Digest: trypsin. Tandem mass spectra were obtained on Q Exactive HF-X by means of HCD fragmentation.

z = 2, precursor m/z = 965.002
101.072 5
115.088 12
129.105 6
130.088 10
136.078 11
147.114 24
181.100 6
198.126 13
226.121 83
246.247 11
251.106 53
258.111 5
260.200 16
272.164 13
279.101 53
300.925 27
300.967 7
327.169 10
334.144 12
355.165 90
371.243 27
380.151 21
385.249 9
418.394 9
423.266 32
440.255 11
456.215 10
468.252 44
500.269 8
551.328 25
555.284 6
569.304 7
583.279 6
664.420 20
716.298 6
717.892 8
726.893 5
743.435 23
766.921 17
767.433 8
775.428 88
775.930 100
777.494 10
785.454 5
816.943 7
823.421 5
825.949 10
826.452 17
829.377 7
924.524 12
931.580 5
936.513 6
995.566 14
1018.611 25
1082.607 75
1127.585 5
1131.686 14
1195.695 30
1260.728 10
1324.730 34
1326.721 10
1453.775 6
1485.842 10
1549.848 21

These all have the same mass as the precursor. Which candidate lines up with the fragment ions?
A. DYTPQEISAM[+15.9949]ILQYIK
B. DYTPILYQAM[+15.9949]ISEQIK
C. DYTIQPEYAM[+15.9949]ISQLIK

Which one? A, DYTPQEISAM[+15.9949]ILQYIK. Tally of matched b and y ions: 16 for A, 9 for B and 8 for C.

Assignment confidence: 99%
Fragment assignments:
147.114 y1
260.200 y2
423.266 y3
551.328 y4
664.420 y5
777.494 y6
924.524 y7
995.566 y8
1082.607 y9
1195.695 y10
1324.730 y11
726.893 y12^2
1549.848 y13
775.428 y13^2
825.949 y14^2
279.101 b2
380.151 b3
129.105 y1-18
130.088 y1-17
1018.611 y9-64
1131.686 y10-64
1260.728 y11-64
717.892 y12-18^2
1485.842 y13-64
766.921 y13-17^2
816.943 y14-18^2
716.298 b6-18
829.377 b7-18
251.106 a2
198.126 internal PQ-28
226.121 internal PQ
258.111 internal QE
272.164 internal ISA
327.169 internal TPQ
355.165 internal PQE
456.215 internal TPQE
468.252 internal PQEI
555.284 internal PQEIS
101.072 imm Q
136.078 imm Y
775.930 y13^2 isotope
826.452 y14^2 isotope